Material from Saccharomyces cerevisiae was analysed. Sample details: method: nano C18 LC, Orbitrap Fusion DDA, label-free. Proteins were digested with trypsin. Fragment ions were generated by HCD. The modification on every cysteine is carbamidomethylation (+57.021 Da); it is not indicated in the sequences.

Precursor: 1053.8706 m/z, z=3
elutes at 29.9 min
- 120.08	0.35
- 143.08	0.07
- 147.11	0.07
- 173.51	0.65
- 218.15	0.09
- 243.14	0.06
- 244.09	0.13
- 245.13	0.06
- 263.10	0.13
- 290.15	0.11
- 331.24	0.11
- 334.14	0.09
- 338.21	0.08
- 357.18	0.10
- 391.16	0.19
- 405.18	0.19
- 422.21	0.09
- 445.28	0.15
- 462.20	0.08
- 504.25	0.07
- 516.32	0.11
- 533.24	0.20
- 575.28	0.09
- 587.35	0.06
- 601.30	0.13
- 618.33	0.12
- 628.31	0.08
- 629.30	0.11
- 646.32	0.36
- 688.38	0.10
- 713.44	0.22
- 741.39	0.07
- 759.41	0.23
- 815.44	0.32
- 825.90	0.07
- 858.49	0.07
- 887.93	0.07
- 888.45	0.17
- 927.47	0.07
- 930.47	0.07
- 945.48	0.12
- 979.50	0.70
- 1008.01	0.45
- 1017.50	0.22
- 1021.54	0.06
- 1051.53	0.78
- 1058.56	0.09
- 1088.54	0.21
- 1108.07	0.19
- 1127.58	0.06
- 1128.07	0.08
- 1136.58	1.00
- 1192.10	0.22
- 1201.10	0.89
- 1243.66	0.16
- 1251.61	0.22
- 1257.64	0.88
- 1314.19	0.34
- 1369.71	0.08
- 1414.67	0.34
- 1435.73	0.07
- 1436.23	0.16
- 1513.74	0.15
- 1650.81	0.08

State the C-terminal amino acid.
Lysine, written K.

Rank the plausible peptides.
- AAFDQLLEGLSGPPLHVYYASDGGNAANLAK [0.99]

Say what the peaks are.
1136.58 → y23 2+
1201.10 → y24 2+
1257.64 → y25 2+
1051.53 → y21 2+
979.50 → y19 2+
1008.01 → y20 2+
646.32 → b6
120.08 → imm(F)
1414.67 → y14
1314.19 → y26 2+
815.44 → y9
759.41 → b7
1251.61 → y13
1192.10 → y24-H2O 2+
1017.50 → y11
1088.54 → y12
533.24 → b5
1108.07 → y22 2+
391.16 → int FDQ
405.18 → b4
888.45 → b8
1436.23 → y28 2+ iso1
445.28 → y4
1513.74 → y15
263.10 → int FD
244.09 → int DQ
945.48 → b9
618.33 → a6
516.32 → y5
331.24 → y3
290.15 → b3
629.30 → b6-NH3
357.18 → int DQL
334.14 → int AFD
1058.56 → b10
218.15 → y2
462.20 → int AFDQ
1369.71 → y27-NH3 2+
1128.07 → y23-NH3 2+
628.31 → b6-H2O
1650.81 → y16
504.25 → int FDQL
741.39 → b7-H2O
147.11 → y1
825.90 → y16 2+
1435.73 → y28 2+
930.47 → y10
143.08 → b2
927.47 → b9-H2O
1127.58 → b11-H2O
243.14 → int LE
587.35 → y6

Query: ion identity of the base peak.
m/z 1136.58 is identified as y23 2+, representing the last 23 residues (GLSGPPLHVYYASDGGNAANLAK), charge 2+.

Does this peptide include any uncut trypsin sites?
Missed sites: 0.